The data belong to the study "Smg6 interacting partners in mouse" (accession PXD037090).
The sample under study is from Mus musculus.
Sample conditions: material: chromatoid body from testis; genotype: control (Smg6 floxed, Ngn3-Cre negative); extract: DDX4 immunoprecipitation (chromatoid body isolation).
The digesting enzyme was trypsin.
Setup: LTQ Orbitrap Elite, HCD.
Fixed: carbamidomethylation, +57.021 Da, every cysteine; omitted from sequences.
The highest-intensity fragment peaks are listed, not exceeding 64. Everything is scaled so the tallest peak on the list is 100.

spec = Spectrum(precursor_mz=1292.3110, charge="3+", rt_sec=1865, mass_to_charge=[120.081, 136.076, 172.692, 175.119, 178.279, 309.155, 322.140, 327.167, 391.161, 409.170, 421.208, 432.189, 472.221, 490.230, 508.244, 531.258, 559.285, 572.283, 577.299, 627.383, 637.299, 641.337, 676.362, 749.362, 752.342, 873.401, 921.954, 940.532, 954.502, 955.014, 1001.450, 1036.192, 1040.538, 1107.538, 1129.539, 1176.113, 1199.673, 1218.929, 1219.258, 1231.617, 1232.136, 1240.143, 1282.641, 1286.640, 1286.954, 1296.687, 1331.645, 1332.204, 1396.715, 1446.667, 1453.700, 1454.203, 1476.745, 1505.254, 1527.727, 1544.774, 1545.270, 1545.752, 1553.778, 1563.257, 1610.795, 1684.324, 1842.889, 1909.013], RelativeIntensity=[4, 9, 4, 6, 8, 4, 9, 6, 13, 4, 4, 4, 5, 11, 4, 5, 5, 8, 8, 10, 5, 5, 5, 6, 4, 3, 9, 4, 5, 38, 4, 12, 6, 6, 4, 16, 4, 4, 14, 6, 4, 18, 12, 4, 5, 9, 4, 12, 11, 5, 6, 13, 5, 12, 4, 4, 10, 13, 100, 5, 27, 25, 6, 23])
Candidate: SAYSVFNPGCEAIQGTLTAEQLEQELQLRPPQGSR
Confidence in the match: 90%
Modifications: only the fixed ones
Share of listed intensity explained: 55%
Cleavages seen: 16 of 34
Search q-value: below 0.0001
Species: Mus musculus
Measured neutral mass: 3873.911 Da
Marked peaks:
mz,ion
175.12,y(1) +R
641.34,y(6)
954.50,y(16)++
1040.54,y(18)++ +TA
1176.11,y(21)++ +GTL
1240.14,y(22)++ +Q
1296.69,y(23)++ +I
1332.20,y(24)++ +A
1396.72,y(25)++ +E
1476.75,y(26)++ +C
1505.25,y(27)++ +G
1553.78,y(28)++ +P
1610.80,y(29)++ +N
1684.32,y(30)++ +F
322.14,b(3) +SAY
409.17,b(4) +S
508.24,b(5) +V
1231.62,y(22)-NH3++
1544.77,y(28)-H2O++
1545.27,y(28)-NH3++
391.16,b(4)-H2O
490.23,b(5)-H2O
637.30,b(6)-H2O
1286.64,precursor-NH3+++
421.21,int AYSV
120.08,imm. F
136.08,imm. Y